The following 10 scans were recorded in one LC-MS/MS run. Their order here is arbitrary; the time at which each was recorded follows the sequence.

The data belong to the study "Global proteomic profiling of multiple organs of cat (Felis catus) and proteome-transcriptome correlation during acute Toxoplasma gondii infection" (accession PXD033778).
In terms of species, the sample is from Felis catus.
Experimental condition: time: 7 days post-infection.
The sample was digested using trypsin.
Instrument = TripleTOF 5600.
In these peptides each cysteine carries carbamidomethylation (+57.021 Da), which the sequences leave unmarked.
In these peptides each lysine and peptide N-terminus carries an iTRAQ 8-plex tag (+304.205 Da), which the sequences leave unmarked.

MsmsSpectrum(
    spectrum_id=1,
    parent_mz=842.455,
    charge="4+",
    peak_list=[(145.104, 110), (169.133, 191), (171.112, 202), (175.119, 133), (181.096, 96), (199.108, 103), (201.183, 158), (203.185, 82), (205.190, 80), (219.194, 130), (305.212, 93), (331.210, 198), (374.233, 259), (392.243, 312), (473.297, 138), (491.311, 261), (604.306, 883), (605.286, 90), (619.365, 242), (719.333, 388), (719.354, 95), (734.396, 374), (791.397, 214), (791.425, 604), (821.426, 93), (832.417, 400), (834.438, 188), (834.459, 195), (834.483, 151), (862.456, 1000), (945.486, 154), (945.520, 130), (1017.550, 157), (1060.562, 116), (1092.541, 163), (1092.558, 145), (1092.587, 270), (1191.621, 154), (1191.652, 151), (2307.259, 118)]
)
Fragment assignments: 175.119: y1 | 331.210: y3 | 604.306: y6 | 719.333: y7 | 832.417: y8 | 945.486: y9 | 1092.558: y10 | 1191.621: y11 | 2307.259: y19 | 392.243: b1 | 491.311: b2 | 619.365: b3 | 734.396: b4 | 791.425: b5 | 862.456: b6 | 1060.562: b8 | 473.297: b2-18 | 834.459: a6 | 171.112: internal PT-28 | 181.096: internal PT-18 | 199.108: internal PT | 305.212: intact tag
Candidates, best first:
1. SVQDGAPTPVSGEKDVVFLIDGSEGVR (confidence 99%)
Retention time: 36.1 min

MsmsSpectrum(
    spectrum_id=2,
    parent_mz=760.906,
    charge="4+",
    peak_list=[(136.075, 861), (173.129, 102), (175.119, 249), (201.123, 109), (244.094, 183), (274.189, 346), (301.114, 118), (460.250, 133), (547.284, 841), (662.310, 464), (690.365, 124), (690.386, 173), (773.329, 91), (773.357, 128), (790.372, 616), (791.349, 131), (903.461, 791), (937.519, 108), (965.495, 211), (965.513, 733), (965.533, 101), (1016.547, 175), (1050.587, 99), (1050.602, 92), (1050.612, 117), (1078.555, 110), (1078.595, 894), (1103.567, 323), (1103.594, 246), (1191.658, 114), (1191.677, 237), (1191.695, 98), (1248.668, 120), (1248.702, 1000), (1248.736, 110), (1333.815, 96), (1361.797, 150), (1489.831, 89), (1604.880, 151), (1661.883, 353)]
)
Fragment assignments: 175.119: y1 | 274.189: y2 | 460.250: y4 | 547.284: y5 | 662.310: y6 | 790.372: y7 | 903.461: y8 | 1016.547: y9 | 1103.567: y10 | 690.365: y12^2 | 690.386: b3 | 965.513: b5 | 1078.595: b6 | 1191.677: b7 | 1248.702: b8 | 1361.797: b9 | 1489.831: b10 | 1604.880: b11 | 1661.883: b12 | 773.329: y7-17 | 937.519: a5 | 1050.602: a6 | 173.129: internal LS-28 | 201.123: internal LS | 244.094: internal QD | 301.114: internal QDG | 136.075: imm. Y
Candidates, best first:
1. RNDFQLIGIQDGYLSLLQDSGEVR (confidence 99%)
Retention time: 41.2 min

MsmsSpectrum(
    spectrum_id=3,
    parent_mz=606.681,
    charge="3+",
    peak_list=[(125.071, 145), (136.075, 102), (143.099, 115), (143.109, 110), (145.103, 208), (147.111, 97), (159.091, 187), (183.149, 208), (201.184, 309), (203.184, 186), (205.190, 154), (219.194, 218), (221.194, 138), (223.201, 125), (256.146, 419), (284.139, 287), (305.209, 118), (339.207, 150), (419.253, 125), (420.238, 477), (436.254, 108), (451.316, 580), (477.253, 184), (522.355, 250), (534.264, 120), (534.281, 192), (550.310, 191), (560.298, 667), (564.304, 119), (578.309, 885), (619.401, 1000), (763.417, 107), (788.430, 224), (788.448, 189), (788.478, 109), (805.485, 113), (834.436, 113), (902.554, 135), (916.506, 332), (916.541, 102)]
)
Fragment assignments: 451.316: y1 | 522.355: y2 | 619.401: y3 | 805.485: y4 | 902.554: y5 | 420.238: b1 | 477.253: b2 | 578.309: b3 | 788.448: b5 | 916.506: b6 | 560.298: b3-18 | 550.310: a3 | 256.146: internal PW-28 | 284.139: internal PW | 436.254: internal PIQP | 159.091: imm. W
Candidates, best first:
1. DGTPIQPWPAK (confidence 99%)
Retention time: 25.6 min

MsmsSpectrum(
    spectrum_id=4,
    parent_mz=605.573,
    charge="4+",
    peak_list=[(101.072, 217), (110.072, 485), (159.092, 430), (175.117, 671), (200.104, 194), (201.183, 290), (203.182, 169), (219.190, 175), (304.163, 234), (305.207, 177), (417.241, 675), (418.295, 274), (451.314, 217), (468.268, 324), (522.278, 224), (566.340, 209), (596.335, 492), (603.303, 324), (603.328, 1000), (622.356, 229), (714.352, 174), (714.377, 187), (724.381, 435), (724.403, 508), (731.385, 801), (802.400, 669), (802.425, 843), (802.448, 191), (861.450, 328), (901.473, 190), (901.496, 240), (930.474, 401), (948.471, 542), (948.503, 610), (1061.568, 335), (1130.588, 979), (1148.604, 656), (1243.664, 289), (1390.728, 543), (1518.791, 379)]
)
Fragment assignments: 175.117: y1 | 304.163: y2 | 417.241: y3 | 603.328: y4 | 731.385: y5 | 802.425: y6 | 901.496: y7 | 468.268: b1 | 596.335: b2 | 724.403: b3 | 861.450: b4 | 948.471: b5 | 1061.568: b6 | 1148.604: b7 | 1390.728: b9 | 1518.791: b10 | 714.352: y5-17 | 930.474: b5-18 | 522.278: b6-18^2 | 1130.588: b7-18 | 1243.664: b8-18 | 200.104: internal AQ | 101.072: imm. Q | 110.072: imm. H | 159.092: imm. W
Candidates, best first:
1. YQQHSISLEQVAQWLER (confidence 99%)
Retention time: 40.5 min

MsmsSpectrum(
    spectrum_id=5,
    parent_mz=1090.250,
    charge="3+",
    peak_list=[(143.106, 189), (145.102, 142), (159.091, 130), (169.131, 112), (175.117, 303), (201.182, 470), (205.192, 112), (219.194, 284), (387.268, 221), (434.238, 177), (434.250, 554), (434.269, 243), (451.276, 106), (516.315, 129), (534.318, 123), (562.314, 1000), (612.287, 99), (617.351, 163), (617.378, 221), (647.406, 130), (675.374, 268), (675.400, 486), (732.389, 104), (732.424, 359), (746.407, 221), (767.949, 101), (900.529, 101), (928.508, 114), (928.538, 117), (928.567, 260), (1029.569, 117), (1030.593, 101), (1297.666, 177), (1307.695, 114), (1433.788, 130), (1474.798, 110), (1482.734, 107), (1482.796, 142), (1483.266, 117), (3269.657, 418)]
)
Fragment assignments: 175.117: y1 | 387.268: y3 | 516.315: y4 | 617.351: y5 | 746.407: y6 | 767.949: y10^2 | 1297.666: y19^2 | 434.250: b1 | 562.314: b2 | 675.400: b3 | 732.424: b4 | 928.538: b6 | 1029.569: b7 | 1482.734: b20-17^2 | 534.318: a2 | 647.406: a3 | 159.091: imm. W
Candidates, best first:
1. EQIGPVTQEFWDNLEKETEVLR (confidence 99%)
Retention time: 43.9 min

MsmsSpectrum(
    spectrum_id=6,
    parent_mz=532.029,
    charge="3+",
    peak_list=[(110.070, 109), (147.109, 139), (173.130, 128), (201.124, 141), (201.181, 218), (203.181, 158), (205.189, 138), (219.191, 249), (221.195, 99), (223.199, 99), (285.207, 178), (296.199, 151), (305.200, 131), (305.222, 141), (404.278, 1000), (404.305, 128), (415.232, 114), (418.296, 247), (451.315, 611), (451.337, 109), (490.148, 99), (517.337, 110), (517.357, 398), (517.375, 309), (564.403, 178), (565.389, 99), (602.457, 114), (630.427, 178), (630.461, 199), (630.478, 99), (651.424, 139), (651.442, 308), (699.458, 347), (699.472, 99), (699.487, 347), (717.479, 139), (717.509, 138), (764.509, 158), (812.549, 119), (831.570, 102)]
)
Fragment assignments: 451.315: y1 | 564.403: y2 | 651.442: y3 | 764.509: y4 | 404.278: b1 | 517.357: b2 | 630.461: b3 | 717.479: b4 | 699.472: b4-18 | 812.549: b5-18 | 602.457: a3 | 201.124: internal LS
Candidates, best first:
1. VLLSLLSIK (confidence 99%)
Retention time: 44.0 min

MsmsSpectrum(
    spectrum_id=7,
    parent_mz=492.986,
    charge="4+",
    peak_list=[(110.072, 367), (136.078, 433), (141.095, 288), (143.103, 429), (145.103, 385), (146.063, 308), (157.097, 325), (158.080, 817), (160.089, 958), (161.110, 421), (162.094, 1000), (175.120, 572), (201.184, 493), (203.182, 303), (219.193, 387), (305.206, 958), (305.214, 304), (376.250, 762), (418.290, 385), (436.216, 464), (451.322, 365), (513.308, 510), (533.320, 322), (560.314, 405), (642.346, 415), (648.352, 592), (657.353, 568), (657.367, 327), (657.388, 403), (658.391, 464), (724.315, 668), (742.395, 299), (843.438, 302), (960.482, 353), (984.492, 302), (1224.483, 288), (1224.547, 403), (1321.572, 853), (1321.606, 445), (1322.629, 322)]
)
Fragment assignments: 175.120: y1 | 724.315: y5 | 1224.547: y9 | 1321.572: y10 | 418.290: b1 | 533.320: b2 | 648.352: b3 | 136.078: imm. Y | 305.214: intact tag
Candidates, best first:
1. LDDPSCPRPECYR (confidence 99%)
Retention time: 19.6 min

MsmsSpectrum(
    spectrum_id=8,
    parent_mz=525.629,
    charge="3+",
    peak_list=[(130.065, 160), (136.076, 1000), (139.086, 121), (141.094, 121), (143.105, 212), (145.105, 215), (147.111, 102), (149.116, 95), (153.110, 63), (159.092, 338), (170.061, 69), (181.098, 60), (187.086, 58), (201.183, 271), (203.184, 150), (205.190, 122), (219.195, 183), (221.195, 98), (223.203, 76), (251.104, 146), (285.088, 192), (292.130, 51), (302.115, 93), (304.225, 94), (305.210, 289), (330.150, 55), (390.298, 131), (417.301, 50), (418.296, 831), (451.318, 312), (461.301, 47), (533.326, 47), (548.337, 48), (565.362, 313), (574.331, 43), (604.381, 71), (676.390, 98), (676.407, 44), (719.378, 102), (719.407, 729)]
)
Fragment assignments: 451.318: y1 | 565.362: y2 | 418.296: b1 | 604.381: b2 | 719.407: b3 | 548.337: y2-17 | 676.390: y3-17 | 390.298: a1 | 292.130: internal YQ | 302.115: internal WD | 136.076: imm. Y | 159.092: imm. W
Candidates, best first:
1. IWDYQNK (confidence 99%)
Retention time: 26.5 min

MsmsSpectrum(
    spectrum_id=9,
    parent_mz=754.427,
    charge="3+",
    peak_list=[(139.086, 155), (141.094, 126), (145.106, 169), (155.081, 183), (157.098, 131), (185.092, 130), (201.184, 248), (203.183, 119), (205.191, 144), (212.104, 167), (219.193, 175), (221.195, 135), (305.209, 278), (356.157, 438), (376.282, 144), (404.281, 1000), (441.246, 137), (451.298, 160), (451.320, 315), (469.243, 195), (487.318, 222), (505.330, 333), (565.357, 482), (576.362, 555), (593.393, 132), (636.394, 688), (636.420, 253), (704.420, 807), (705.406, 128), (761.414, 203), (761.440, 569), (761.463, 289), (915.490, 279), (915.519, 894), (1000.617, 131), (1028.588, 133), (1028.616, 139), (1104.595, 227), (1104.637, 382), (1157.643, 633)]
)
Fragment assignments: 451.320: y1 | 565.357: y2 | 636.394: y3 | 1104.637: y8 | 404.281: b1 | 505.330: b2 | 576.362: b3 | 704.420: b4 | 761.440: b5 | 915.519: b7 | 1028.616: b8 | 1157.643: b9 | 487.318: b2-18 | 376.282: a1 | 155.081: internal GP | 157.098: internal PS-28 | 185.092: internal PS | 212.104: internal GPG | 356.157: internal PSGN | 469.243: internal PSGNI | 305.209: intact tag
Candidates, best first:
1. VTAQGPGLEPSGNIANK (confidence 99%)
Retention time: 23.4 min

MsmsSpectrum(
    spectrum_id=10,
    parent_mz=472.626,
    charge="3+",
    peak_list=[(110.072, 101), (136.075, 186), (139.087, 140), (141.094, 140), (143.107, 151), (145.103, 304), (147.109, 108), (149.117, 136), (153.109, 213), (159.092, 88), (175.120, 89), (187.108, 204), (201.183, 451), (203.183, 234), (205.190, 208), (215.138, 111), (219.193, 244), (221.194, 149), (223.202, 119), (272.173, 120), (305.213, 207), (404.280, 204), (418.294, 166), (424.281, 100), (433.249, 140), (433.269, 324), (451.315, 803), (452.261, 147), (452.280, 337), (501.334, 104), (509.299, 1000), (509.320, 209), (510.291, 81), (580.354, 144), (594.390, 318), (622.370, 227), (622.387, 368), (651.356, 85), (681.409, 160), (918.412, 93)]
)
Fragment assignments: 451.315: y1 | 580.354: y2 | 681.409: y3 | 452.280: b1 | 509.299: b2 | 622.387: b3 | 424.281: a1 | 594.390: a3 | 305.213: intact tag
Candidates, best first:
1. FGILTEK (confidence 99%)
Retention time: 30.7 min